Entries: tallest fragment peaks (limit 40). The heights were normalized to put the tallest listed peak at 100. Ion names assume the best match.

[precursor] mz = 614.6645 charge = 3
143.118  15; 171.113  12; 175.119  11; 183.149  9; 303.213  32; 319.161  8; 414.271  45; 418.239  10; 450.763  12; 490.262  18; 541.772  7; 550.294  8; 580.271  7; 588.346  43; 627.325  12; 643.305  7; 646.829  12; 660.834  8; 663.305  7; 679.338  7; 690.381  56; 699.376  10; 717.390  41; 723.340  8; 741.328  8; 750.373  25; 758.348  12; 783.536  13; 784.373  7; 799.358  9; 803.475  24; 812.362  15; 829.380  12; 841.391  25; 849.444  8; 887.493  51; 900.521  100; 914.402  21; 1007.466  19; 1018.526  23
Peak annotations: y4 = 414.271; y6 +FE = 690.381; y8 +PI = 900.521; y8++ = 450.763; b7 = 758.348; b8 +A = 829.380; b8-NH3 = 812.362
Interpretation: IAAWNSDALPIFEPGLK
Chance of being right: 90%
Also possible: nothing close
Modified residues: none | Explained intensity: 32% | Cleavages seen: 5 of 16 | Protein match: UDP-glucose 6-dehydrogenase (PPAR00522_LOCUS13861, A0A7S0YIZ8) | Residues: 38-54 | Neutral mass: 1840.972 Da

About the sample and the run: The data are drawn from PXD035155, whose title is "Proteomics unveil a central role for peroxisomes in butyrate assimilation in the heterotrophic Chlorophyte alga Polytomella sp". Source species: Polytomella sp. SAG 198.80. Recorded for this sample: strain: SAG 198.80; material: cells; medium: HBP medium with butyrate (1 gC/L); time: exponential growth phase. Cleavage enzyme: trypsin. Acquisition was done on Q Exactive HF.